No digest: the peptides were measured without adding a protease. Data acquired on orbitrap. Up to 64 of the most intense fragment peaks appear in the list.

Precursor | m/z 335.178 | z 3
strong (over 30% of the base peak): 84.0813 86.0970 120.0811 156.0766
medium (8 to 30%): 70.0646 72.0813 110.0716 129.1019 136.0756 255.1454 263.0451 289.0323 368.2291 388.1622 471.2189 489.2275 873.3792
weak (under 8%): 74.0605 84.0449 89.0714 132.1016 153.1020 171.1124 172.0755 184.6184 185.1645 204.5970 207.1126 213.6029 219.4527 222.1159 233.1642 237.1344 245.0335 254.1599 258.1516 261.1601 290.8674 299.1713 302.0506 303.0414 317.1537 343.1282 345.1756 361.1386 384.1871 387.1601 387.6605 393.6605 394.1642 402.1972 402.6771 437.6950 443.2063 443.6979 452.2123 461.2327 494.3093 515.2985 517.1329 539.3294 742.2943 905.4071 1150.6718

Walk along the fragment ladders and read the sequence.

The precursor is at m/z 335.178, its charge is 3+, and its neutral mass is 1002.512 Da.

y ladder from the C-terminus, baseline water + proton = 19.018:
y1 156.0766: +137.0588 = H
y2 255.1454: +99.0688 = V
y3 368.2291: +113.0837 = L/I
y4 515.2985: +147.0694 = F
Last y ion to whole peptide (MH+): 488.22 = an unassigned stretch

Stepping through the b ions from the N-terminus, beginning from a proton (1.007):
b? 345.1756: +344.1683 = an unassigned stretch
b? 402.1972: +57.0216 = G
b? 489.2275: +87.0303 = S

What the steps support is [344.1683 Da]GSFLVH; they leave the rest open. L is written for L/I.

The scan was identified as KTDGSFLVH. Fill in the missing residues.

344.1683 = KTD (calculated 344.170)
Its calculated mass is 1002.513 Da, and the precursor gives 1002.512.

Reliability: secure, 99%
Peak labels: 72.0813 -> Imm-V | 74.0605 -> Imm-T | 84.0813 -> Imm-K-NH3 | 86.0970 -> Imm-L/I | 110.0716 -> Imm-H | 120.0811 -> Imm-F | 156.0766 -> y1 | 184.6184 -> y3²⁺ | 233.1642 -> internal FL-CO | 237.1344 -> y2-H2O | 255.1454 -> y2 | 258.1516 -> y4²⁺ | 261.1601 -> internal FL | 345.1756 -> b3 | 368.2291 -> y3 | 384.1871 -> b4-H2O | 402.1972 -> b4 | 461.2327 -> a5 | 471.2189 -> b5-H2O | 489.2275 -> b5 | 515.2985 -> y4